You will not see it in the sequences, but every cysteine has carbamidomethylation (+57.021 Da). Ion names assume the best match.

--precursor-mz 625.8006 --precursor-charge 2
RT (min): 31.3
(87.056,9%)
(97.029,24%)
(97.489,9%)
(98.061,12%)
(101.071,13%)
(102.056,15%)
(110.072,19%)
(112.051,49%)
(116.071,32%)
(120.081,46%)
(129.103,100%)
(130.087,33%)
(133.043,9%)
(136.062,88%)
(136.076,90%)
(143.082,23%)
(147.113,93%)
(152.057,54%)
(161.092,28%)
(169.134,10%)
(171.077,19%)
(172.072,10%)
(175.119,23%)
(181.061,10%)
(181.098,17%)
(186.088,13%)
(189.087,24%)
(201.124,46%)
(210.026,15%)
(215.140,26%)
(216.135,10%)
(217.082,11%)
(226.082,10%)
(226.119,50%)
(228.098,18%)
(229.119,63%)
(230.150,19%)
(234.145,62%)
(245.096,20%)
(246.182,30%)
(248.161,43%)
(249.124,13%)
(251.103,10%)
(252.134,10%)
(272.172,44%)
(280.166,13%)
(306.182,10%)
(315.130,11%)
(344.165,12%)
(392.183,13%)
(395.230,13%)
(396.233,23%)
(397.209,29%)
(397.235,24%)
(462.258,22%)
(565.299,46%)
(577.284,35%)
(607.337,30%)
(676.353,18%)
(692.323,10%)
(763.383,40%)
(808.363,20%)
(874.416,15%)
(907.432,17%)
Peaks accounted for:
| m/z | ion |
|---|---|
| 147.113 | y1 +K |
| 808.363 | y8 |
| 907.432 | y9 +V |
| 245.096 | b2 +M[Oxidation]P |
| 344.165 | b3 +V |
| 129.103 | y1-H2O |
| 130.087 | y1-NH3 |
| 201.124 | y2-NH3 |
| 181.098 | b2-CH4SO |
| 280.166 | b3-CH4SO |
| 87.056 | Imm-N |
| 133.043 | Imm-C(cam) |
Assignment: M[Oxidation]PVVSNSACAAK
Est. probability: 90%
Modifications: oxidation on M1
Chemical formula: C50H87N15O18S2
Calculated monoisotopic mass: 1249.5795 Da
Residues the ladder does not order: M1-P2, S5-A11

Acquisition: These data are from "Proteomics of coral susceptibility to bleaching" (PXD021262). Experimental condition: organism: Montipora capitata; material: coral tissue and skeletal matrix. The proteins were cleaved with trypsin. MS/MS on Q Exactive, fragmentation by HCD.